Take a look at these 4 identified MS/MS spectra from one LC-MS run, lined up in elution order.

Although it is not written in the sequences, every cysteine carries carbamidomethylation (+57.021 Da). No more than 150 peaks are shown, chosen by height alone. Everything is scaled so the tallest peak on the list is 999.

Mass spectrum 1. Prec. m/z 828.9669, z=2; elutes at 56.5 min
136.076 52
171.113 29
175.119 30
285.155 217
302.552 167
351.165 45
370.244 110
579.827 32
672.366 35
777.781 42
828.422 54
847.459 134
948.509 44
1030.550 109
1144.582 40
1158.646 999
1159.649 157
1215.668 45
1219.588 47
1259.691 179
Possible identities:
- LGNITPLTGTSGEIRK (prob. 0.90)
PTMs: none | Cleavages seen: 6 of 15 | Taxon: Cajanus cajan
Matched peaks: y11 at 1158.646; b3 at 285.155; y12 at 1259.691; y11 13C at 1159.649; y8 at 847.459; y9 at 948.509; y6-NH3 at 672.366; y11 2+ at 579.827; b2 at 171.113

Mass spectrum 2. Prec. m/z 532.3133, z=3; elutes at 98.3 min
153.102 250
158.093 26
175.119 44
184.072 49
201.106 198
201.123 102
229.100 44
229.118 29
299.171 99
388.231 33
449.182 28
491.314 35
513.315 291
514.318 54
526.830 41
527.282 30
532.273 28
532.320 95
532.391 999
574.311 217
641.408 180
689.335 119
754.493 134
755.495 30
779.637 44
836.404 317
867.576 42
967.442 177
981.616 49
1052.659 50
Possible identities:
- GSGLDIANLLKPALGR (prob. 0.90)
PTMs: none | Cleavages seen: 7 of 15 | Taxon: Cajanus cajan
Matched peaks: y5 at 513.315; y6 at 641.408; y7 at 754.493; internal IAN at 299.171; y5 13C at 514.318; y10 at 1052.659; y9 at 981.616; b3-H2O at 184.072; y1 at 175.119; y8 at 867.576; y10 2+ at 526.830; y9 2+ at 491.314; y7 13C at 755.495; y1-NH3 at 158.093

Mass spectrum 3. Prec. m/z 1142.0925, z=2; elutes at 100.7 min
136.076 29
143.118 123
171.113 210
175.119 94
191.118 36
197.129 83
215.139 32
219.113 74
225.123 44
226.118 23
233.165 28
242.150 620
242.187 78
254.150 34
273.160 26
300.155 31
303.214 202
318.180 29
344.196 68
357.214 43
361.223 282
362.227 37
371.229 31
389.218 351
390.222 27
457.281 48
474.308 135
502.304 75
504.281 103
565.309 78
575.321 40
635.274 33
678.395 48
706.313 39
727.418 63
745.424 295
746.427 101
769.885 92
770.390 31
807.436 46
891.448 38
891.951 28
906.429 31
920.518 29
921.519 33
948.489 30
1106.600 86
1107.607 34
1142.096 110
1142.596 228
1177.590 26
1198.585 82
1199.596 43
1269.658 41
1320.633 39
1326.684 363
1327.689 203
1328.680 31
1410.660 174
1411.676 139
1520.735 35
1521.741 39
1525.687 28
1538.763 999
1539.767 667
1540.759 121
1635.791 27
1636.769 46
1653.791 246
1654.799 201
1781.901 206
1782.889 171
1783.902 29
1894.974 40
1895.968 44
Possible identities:
- GIAFIKDPDGYWIEIFDRK (prob. 0.99)
PTMs: none | Cleavages seen: 14 of 18 | Taxon: Cajanus cajan
Matched peaks: y12 at 1538.763; y12 13C at 1539.767; b3 at 242.150; y10 at 1326.684; b4 at 389.218; b7 at 745.424; a4 at 361.223; y13 at 1653.791; precursor 2+ 13C at 1142.596; b2 at 171.113; y14 at 1781.901; y10 13C at 1327.689; y2 at 303.214; y13 13C at 1654.799; y14 13C at 1782.889; a5 at 474.308; a2 at 143.118; y12 13C2 at 1540.759; precursor 2+ at 1142.096; internal FIKD at 504.281; b7 13C at 746.427; y12 2+ at 769.885; y8 at 1106.600; y4 at 565.309; internal IK at 242.187; b5 at 502.304; internal AF at 219.113; b7-H2O at 727.418; y5 at 678.395; y6 at 807.436; y13-NH3 at 1636.769; y15 13C at 1895.968; internal IKD at 357.214; y9 at 1269.658; y15 at 1894.974; y12-NH3 at 1521.741; y14 2+ at 891.448; a4 13C at 362.227; internal AF-CO at 191.118; y8 13C at 1107.607; y7 13C at 921.519; y12 2+ 13C at 770.390; y14 13C2 at 1783.902; immonium Y at 136.076; y7 at 920.518; y14 2+ 13C at 891.951; y13-H2O at 1635.791; b4 13C at 390.222; b11 at 1177.590

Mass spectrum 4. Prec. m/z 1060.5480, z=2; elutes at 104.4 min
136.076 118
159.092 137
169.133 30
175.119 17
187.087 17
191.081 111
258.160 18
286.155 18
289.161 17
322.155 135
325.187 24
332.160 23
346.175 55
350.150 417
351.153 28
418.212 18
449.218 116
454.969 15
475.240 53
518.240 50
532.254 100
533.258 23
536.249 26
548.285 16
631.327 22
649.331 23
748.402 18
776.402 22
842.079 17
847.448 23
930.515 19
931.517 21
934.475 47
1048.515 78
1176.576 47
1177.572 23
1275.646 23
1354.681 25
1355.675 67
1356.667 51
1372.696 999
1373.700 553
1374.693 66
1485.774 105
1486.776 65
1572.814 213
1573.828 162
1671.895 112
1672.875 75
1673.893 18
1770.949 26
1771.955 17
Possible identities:
- YWVVSLPVQNSASTLWNR (prob. 0.99)
PTMs: none | Cleavages seen: 14 of 17 | Taxon: Cajanus cajan
Matched peaks: y12 at 1372.696; y12 13C at 1373.700; b2 at 350.150; y14 at 1572.814; y14 13C at 1573.828; immonium W at 159.092; a2 at 322.155; immonium Y at 136.076; b3 at 449.218; y15 at 1671.895; y13 at 1485.774; y9 at 1048.515; y12-NH3 at 1355.675; y12 13C2 at 1374.693; y13 13C at 1486.776; y3 at 475.240; y12-NH3 13C at 1356.667; y8 at 934.475; y10 at 1176.576; b2 13C at 351.153; y16 at 1770.949; y12-H2O at 1354.681; internal PVQ at 325.187; y7 at 847.448; y10 13C at 1177.572; y11 at 1275.646; y6 at 776.402; internal WV at 286.155; b6 at 748.402; internal WV-CO at 258.160; y1 at 175.119; y16 13C at 1771.955; y2 at 289.161; b4 at 548.285

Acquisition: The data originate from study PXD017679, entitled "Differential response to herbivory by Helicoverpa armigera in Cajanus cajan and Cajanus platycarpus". Source organism: Cajanus cajan. Conditions of this sample: material: leaf. Protein digestion was performed with trypsin. Acquisition was done on Q Exactive HF.